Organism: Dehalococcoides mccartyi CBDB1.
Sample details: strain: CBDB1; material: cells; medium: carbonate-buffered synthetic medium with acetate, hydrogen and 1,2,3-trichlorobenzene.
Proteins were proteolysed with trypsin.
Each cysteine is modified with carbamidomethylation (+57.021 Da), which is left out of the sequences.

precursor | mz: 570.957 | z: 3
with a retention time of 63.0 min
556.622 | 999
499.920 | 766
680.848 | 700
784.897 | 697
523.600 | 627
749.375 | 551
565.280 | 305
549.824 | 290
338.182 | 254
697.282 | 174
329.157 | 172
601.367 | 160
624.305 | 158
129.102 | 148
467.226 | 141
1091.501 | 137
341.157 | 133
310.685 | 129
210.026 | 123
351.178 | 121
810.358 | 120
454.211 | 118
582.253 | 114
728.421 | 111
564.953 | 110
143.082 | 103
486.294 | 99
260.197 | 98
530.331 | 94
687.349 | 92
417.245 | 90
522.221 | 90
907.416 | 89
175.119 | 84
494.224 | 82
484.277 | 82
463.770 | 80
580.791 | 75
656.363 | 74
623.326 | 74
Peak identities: 175.119 = y1 +R; 338.182 = y2 +Y; 467.226 = y3 +E; 582.253 = y4 +D; 697.282 = y5 +D; 810.358 = y6 +L; 907.416 = y7 +P; 454.211 = y7++; 1091.501 = y9 +PS; 624.305 = y10++ +R; 680.848 = y11++ +L; 749.375 = y12++ +H; 499.920 = y12+++; 784.897 = y13++ +A; 523.600 = y13+++; 143.082 = b1 +(+43.01)-V; 351.178 = b3 +AH; 310.685 = b5++ +LR; 687.349 = b12++; 564.953 = precursor-H2O+++; 565.280 = precursor-NH3+++
ID: (+43.01)-VAHLRPSPLDDEYR
Conf.: fairly confident
Modified residues: carbamylation on the N-terminus
Share of listed intensity explained: 65%
Bonds covered: 12 of 13
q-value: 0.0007
Neutral mass: 1709.849 Da
Stretches of unproven order: P6-S7